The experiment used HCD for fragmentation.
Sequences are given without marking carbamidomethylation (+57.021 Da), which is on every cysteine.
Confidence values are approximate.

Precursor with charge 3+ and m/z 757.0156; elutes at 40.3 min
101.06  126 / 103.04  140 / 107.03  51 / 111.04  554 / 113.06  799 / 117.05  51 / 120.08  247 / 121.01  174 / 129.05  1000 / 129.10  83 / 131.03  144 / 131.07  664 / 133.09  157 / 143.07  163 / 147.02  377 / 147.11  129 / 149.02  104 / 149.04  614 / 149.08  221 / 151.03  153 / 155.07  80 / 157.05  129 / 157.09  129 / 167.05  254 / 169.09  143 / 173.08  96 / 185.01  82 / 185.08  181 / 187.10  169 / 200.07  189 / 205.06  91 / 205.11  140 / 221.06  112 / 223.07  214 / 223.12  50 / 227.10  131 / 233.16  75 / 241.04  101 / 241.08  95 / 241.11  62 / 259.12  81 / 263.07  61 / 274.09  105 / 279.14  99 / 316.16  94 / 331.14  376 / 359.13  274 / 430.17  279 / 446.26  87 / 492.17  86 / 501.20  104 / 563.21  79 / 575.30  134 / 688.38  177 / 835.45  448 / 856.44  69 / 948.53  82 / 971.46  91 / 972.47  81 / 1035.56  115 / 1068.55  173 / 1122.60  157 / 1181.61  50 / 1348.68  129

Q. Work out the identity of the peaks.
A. 835.45 is y7; 331.14 is a3; 430.17 is b4; 359.13 is b3; 120.08 is F immonium; 688.38 is y6; 1122.60 is y10; 575.30 is y5; 147.11 is y1; 1348.68 is y12; 1035.56 is y9; 501.20 is b5; 446.26 is y4; 129.10 is y1-H2O; 948.53 is y8

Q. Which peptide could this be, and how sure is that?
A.
- GDWAAGTM(+15.99)DPESSIFIEDAIK [99%]

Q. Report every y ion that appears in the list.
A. y1, y4, y5, y6, y7, y8, y9, y10 and y12.

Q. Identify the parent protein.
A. Apolipoprotein L1 (APOL1, O14791), residues 53 to 73.